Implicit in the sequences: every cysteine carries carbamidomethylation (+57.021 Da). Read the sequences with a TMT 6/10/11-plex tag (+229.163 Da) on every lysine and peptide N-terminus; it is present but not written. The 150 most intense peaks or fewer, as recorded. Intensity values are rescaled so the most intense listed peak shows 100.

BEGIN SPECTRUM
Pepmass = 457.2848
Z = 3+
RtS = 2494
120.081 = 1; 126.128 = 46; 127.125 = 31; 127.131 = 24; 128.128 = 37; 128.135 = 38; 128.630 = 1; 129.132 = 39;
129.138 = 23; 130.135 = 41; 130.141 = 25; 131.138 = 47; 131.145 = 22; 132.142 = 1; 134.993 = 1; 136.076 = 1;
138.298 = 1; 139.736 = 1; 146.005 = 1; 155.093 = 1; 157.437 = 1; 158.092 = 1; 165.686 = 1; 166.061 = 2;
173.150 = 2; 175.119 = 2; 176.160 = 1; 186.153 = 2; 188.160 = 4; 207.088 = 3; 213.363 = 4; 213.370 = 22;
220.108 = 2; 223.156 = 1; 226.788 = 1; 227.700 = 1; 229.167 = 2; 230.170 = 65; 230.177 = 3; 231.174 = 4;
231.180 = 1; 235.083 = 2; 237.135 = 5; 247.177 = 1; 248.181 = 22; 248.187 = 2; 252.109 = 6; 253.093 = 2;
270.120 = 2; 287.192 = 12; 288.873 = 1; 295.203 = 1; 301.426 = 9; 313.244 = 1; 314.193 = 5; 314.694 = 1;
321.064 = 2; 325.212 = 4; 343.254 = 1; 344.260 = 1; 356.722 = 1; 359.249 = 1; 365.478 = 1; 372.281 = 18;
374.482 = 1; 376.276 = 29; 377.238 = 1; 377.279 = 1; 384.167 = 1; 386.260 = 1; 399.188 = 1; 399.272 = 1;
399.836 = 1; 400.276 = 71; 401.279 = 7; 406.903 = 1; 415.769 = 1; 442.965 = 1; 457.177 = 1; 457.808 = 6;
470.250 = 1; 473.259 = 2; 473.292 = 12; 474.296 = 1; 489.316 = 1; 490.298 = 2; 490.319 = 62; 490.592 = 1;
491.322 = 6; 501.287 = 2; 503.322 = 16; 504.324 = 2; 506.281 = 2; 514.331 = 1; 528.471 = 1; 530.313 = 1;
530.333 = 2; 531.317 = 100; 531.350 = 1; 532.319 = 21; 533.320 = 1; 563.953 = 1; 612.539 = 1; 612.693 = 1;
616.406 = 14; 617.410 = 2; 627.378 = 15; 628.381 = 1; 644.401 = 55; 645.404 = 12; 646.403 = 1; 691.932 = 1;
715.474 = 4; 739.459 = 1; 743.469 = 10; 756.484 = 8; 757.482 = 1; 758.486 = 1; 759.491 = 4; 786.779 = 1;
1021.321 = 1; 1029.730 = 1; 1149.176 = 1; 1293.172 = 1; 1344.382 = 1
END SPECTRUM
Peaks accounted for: 376.276 y1 +K, 490.319 y2 +N, 627.378 y3 +H, 314.193 y3^2+, 287.192 b1 +G, 400.276 b2 +L, 531.317 b3 +M, 644.401 b4 +L, 743.469 b5 +V, 359.249 y1-NH3, 473.292 y2-NH3, 372.281 a2, 503.322 a3, 616.406 a4, 715.474 a5, 237.135 internal VH, 252.109 internal HN, 230.170 whole tag, 126.128 reporter, 127.125 reporter, 127.131 reporter, 128.128 reporter, 128.135 reporter, 129.132 reporter, 129.138 reporter, 130.135 reporter, 130.141 reporter, 131.138 reporter, 131.145 reporter, 132.142 reporter 13C, 231.174 whole tag 13C, 314.694 y3^2+ 13C, 377.279 y1 13C, 401.279 b2 13C, 474.296 y2-NH3 13C, 491.322 y2 13C, 504.324 a3 13C, 532.319 b3 13C, 533.320 b3 13C2, 617.410 a4 13C, 628.381 y3 13C, 645.404 b4 13C, 646.403 b4 13C2
Rank 1: GLMLVHNK
Certainty: secure
Share of listed intensity explained: 84%; Bonds covered: 7 of 7; Protein: Glucosamine-6-phosphate deaminase 1 (Gnpda1, O88958); Position in protein: 257-264; Precursor neutral mass: 1368.833 Da; Order not shown by the fragments: none

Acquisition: The sample was prepared from Mus musculus. The sample: run type: fraction series; material: hippocampus; time: 12 months of age; extract: RIPA-insoluble fraction (8 M urea, 2% SDS); tmt mix: wild type and N40K transgenic; fraction: 35. The proteins underwent trypsin digestion. Setup: Q Exactive HF, HCD.